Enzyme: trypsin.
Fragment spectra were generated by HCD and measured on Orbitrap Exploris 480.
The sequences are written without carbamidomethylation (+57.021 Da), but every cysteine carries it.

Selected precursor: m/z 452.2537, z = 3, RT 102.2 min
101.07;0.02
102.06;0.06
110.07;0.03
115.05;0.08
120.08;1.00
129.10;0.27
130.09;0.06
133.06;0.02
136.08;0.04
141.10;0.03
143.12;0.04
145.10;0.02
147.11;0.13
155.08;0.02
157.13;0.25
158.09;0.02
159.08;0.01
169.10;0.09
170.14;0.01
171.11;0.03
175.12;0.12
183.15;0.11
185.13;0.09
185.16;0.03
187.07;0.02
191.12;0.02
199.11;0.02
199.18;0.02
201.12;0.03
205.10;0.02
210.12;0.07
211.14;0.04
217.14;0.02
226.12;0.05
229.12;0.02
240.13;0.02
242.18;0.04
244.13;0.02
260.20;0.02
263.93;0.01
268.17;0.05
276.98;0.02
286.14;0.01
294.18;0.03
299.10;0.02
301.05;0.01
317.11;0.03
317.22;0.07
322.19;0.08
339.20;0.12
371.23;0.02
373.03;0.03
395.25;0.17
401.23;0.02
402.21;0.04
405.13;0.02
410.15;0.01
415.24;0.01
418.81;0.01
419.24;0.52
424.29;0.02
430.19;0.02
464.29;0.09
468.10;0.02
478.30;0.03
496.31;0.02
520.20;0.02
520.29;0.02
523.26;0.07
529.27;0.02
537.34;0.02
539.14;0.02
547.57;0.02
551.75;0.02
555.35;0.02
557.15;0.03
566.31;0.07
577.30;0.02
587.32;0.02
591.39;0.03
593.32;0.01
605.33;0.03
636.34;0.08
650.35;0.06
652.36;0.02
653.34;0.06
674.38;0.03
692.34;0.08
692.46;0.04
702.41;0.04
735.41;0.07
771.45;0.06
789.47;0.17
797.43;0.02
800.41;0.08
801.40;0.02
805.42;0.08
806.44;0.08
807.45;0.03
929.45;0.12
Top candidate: ALLKEFSFPFR
How sure: very high
Molecular formula: C67H99N15O15; Error: -3.9 ppm; Explained intensity: 46%; Backbone bonds with an ion: 9 of 10; Measured neutral mass: 1353.739 Da; Residues the ladder does not order: A1-L2
Peak identities:
175.12 y1
322.19 y2
419.24 y3
210.12 y3++
566.31 y4
653.34 y5
800.41 y6
929.45 y7
529.27 y8++
185.13 b2
555.35 b5
702.41 b6
158.09 y1-NH3
401.23 y3-H2O
402.21 y3-NH3
577.30 y9-NH3++
537.34 b5-H2O
771.45 b7-H2O
157.13 a2
242.18 internal LK
371.23 internal LKE
102.06 imm(E)
120.08 imm(F)